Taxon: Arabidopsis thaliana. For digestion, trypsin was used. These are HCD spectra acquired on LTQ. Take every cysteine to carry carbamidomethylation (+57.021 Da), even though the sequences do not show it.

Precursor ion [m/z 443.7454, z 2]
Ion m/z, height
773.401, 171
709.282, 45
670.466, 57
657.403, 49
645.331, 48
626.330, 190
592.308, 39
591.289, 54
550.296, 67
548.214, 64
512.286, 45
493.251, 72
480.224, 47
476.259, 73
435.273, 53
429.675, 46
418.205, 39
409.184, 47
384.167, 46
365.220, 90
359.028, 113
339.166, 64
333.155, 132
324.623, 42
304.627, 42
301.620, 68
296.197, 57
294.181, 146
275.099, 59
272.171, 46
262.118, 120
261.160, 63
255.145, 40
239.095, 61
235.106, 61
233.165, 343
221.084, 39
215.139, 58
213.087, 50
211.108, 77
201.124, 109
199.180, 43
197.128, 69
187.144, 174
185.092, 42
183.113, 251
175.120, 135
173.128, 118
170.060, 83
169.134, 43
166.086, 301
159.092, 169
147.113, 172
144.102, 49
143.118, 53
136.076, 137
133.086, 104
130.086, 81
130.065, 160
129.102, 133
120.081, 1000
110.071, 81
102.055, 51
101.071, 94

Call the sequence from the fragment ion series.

The precursor at m/z 443.7454 with charge 2+ has a neutral mass of 885.476 Da.

y ladder from the C-terminus, baseline water + proton = 19.018:
y1 147.113: +128.095 = K
y2 294.181: +147.068 = F
y3 365.220: +71.039 = A
y4 512.286: +147.066 = F
y5 626.330: +114.044 = N
y6 773.401: +147.071 = F
Subtract the last y ion from the whole peptide (MH+): 113.08 = L/I

The matched sequence, LFNFAFK, has a theoretical mass of 885.475 Da. The steps do not tell L from I, so the letters chosen there are not shown by the ladders.

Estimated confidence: near certain, 99%
What each peak is: imm. F at 120.081, a2 at 233.165, y5 at 626.330, y1 at 147.113, y6 at 773.401, y2 at 294.181, y1-H2O at 129.102, int. NFA at 333.155, y3 at 365.220, y1-NH3 at 130.086, b2 at 261.160, int. FNFA at 480.224, y4 at 512.286